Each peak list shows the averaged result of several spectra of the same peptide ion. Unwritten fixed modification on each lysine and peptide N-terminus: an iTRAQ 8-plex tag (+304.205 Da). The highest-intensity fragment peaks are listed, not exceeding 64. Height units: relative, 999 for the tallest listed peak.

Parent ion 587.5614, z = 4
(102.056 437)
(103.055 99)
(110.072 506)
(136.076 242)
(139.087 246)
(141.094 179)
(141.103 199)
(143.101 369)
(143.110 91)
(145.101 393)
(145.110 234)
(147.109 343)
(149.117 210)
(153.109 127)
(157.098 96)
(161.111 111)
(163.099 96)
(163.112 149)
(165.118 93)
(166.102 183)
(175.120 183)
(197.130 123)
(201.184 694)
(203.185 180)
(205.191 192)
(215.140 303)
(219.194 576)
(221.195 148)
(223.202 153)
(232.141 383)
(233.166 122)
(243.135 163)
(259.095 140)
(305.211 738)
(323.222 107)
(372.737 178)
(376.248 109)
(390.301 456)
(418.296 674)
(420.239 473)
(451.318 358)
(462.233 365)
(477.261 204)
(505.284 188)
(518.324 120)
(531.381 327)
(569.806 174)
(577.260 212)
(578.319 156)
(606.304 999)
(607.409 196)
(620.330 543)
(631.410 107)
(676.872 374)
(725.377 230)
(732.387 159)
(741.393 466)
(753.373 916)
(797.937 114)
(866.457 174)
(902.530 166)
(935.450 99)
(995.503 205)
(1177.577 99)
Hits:
#1 N(+0.98)GEFIEITEKDTEGR [99%]
Elemental formula: C87[13C]14H163N25[15N]2O36 | Monoisotopic mass: 2346.2164 Da | Matched intensity: 43% | Protein match: Alkyl hydroperoxide reductase C (ahpC, P0AE08) | Stretches of unproven order: T12-E13
Assigned peaks: 102.056 [immonium E], 175.120 [y1], 232.141 [y2], 305.211 [cleaved tag], 420.239 [b1], 462.233 [y4], 477.261 [b2], 505.284 [y6++], 569.806 [y7++], 577.260 [y5], 606.304 [b3], 620.330 [y8++], 676.872 [y9++], 725.377 [a4], 732.387 [y10-H2O++], 741.393 [y10++], 753.373 [b4], 797.937 [y11++], 866.457 [b5], 995.503 [b6]

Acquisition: The origin of the sample is Escherichia coli. The fragments were produced by HCD.